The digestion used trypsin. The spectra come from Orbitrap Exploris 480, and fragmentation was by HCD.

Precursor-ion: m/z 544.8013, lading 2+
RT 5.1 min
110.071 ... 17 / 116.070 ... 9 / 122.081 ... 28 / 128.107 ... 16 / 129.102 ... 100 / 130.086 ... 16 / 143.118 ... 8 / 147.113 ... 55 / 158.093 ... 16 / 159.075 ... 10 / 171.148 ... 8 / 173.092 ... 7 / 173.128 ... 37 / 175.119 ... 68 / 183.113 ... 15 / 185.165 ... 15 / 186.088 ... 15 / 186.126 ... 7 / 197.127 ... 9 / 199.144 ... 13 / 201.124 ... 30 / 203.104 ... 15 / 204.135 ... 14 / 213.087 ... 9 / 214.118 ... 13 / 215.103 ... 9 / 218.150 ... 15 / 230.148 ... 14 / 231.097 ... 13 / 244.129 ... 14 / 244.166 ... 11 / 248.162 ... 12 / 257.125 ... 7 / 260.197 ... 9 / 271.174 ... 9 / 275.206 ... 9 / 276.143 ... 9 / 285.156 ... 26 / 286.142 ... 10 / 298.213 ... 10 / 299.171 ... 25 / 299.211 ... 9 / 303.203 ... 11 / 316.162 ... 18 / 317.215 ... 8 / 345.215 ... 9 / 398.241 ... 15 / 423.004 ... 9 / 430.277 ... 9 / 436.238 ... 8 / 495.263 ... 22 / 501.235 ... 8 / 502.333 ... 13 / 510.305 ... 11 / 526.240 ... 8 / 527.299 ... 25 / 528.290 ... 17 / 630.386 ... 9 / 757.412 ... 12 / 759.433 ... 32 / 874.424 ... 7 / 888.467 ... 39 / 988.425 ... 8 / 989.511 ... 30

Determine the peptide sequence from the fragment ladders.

The 2+ precursor ion, m/z 544.8013, has neutral mass 1087.588 Da.

y series | from C-terminus | start H2O + H+ (19.018):
y1 147.113: +128.095 = K
y2 275.206: +128.093 = K
y 502.333: +227.127 = possibly A + R, or L/I + N, or Q + V
y 630.386: +128.053 = Q
y 759.433: +129.047 = E
y 888.467: +129.034 = E
y 989.511: +101.044 = T
From the end of the y ladder to the whole peptide (MH+): 99.08 = V

Sequence with mass gaps: VTEEQ{227.127}KK.

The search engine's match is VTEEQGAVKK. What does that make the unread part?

227.127 = GAV (calculated 227.127)
The peptide's calculated mass is 1087.587 Da.

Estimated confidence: 0.99
Annotated peaks:
m/z 129.10: y1-H2O+
m/z 130.09: y1-NH3+
m/z 147.11: y1+
m/z 173.13: a2+
m/z 183.11: b2-H2O+
m/z 201.12: b2+
m/z 257.13: internal QGA
m/z 275.21: y2+
m/z 436.24: y8-NH3++
m/z 495.26: y9++
m/z 502.33: y5+
m/z 630.39: y6+
m/z 759.43: y7+
m/z 888.47: y8+
m/z 989.51: y9+